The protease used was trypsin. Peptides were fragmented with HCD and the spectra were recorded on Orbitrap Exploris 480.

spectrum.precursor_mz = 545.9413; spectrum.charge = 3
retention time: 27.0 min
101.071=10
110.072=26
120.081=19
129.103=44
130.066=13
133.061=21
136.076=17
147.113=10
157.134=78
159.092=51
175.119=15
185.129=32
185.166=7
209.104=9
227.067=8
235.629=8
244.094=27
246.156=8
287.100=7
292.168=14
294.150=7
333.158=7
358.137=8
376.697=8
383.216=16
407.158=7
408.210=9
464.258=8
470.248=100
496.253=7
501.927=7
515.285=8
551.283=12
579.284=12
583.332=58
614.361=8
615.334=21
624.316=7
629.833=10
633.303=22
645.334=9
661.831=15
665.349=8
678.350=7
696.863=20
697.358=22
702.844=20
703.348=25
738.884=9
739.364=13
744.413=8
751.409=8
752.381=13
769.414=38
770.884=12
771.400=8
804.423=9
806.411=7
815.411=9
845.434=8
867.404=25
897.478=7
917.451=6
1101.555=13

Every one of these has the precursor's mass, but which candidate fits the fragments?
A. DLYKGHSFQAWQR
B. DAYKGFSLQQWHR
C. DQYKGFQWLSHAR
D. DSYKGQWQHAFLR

Pick C, DQYKGFQWLSHAR. Count of matched b and y ions: 1 for A, 3 for B, 16 for C and 1 for D.

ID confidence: almost certain
What each peak is:
mz,ion
101.07,imm. Q
110.07,imm. H
120.08,imm. F
136.08,imm. Y
159.09,imm. W
175.12,y1+
209.10,int HA
227.07,b2-NH3+
235.63,y4++
244.09,b2+
246.16,y2+
292.17,y5++
333.16,int GFQ
376.70,y6-NH3++
383.22,y3+
407.16,b3+
470.25,y4+
551.28,y9++
583.33,y5+
615.33,y10++
696.86,y11++
697.36,y11++ 13C
751.41,y6-H2O+
752.38,y6-NH3+
769.41,y6+
867.40,b7+
897.48,y7+
1101.56,y9+